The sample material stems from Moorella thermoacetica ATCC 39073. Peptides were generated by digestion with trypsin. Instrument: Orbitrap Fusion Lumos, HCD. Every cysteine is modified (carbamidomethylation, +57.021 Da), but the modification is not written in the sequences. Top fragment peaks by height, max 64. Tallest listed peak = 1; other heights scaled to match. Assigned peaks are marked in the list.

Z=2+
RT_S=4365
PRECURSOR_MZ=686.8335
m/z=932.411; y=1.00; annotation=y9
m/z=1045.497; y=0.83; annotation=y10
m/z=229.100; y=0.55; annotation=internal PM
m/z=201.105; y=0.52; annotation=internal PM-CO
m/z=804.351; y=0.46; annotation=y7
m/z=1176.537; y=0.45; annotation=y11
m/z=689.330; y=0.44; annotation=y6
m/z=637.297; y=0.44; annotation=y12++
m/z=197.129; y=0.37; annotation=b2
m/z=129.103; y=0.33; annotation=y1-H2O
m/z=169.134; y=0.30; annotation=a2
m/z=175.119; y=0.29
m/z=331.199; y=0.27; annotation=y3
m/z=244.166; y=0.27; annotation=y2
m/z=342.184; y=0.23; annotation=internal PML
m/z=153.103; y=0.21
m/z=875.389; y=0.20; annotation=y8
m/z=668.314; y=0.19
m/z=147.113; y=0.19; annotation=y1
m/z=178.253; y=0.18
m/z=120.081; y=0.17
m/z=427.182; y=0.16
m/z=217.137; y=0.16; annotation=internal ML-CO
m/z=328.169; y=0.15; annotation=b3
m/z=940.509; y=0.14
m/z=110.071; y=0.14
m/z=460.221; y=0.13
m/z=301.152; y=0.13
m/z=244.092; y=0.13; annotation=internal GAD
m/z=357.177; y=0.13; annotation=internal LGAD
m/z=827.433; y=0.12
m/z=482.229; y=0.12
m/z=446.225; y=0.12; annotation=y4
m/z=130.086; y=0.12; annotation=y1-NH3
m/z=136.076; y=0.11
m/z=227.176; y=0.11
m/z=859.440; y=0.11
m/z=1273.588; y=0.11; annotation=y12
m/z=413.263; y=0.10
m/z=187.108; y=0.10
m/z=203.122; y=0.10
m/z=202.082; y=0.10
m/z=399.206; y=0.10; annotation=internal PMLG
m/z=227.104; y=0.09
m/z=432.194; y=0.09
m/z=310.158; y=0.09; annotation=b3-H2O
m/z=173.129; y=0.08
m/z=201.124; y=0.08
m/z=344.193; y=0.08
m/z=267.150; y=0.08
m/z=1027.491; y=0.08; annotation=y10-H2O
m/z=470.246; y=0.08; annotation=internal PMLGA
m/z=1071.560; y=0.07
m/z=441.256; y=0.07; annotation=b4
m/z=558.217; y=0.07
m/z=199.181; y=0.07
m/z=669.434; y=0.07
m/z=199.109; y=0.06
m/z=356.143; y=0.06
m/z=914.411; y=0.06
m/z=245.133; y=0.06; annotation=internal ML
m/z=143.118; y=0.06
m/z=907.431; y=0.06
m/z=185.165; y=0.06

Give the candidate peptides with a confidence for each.
- VPMLGADGWDSPK [high, 99%]

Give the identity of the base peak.
m/z 932.411 = y9; the last 9 residues (GADGWDSPK), charge 1+.

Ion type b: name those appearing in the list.
b2, b3 and b4.

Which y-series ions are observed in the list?
y1, y2, y3, y4, y6, y7, y8, y9, y10, y11 and y12.